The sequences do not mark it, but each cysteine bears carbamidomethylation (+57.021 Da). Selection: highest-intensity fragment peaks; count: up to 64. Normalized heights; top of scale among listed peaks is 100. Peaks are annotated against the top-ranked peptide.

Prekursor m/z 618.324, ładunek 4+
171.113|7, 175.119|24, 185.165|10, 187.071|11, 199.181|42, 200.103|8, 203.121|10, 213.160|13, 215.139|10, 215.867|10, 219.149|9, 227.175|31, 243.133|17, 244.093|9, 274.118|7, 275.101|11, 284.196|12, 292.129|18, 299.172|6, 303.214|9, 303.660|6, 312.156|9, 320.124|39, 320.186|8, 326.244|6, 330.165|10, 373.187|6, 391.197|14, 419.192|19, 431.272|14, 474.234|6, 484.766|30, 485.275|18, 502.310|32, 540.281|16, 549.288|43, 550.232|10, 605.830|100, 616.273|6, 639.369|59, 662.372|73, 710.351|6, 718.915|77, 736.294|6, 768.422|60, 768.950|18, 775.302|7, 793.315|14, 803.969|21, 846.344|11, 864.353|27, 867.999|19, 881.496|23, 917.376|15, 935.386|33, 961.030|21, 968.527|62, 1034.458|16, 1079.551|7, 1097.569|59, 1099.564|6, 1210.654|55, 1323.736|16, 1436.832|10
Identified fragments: y1 175.119; y2 303.214; y3 431.272; y4 502.310; y5 639.369; y5(2+) 320.186; y7 881.496; y8 968.527; y8(2+) 484.766; y9 1097.569; y9(2+) 549.288; y10 1210.654; y10(2+) 605.830; y11 1323.736; y11(2+) 662.372; y12 1436.832; y12(2+) 718.915; y14(2+) 803.969; y16(2+) 867.999; y18(2+) 961.030; b3 320.124; b4 419.192; b5 550.232; b7 736.294; b8 793.315; b9 864.353; b10 935.386; b11 1034.458; y9-H2O 1079.551; y9-H2O(2+) 540.281; b8-H2O 775.302; b9-H2O 846.344; b10-H2O 917.376; a3 292.129; a4 391.197; int. AV 171.113; int. VL-CO 185.165; int. GE 187.071; int. LI-CO 199.181; int. AQ 200.103; int. VL 213.160; int. LE-CO 215.139; int. LI 227.175; int. LE 243.133; int. GEG 244.093; int. AVL 284.196; int. GAAV 299.172; int. LES-H2O 312.156; int. VLI 326.244; int. LES 330.165
ID: N[Deamidated]GFVMGEGAAVLILESLEHAQKR (confident)
PTMs: deamidation on N1; Theoretical neutral mass: 2469.2686 Da; Intensity explained: 87%; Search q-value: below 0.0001; Measured neutral mass: 2469.267 Da

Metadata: The sample derives from Streptococcus mutans serotype C. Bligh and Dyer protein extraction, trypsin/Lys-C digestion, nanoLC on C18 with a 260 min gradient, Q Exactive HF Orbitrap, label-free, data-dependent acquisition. Conditions of this sample: material: cytoplasmic membrane; medium: Terleckyj defined medium; genotype: wild type. Peptides were produced with trypsin as the protease. The instrument in this experiment was Q Exactive HF.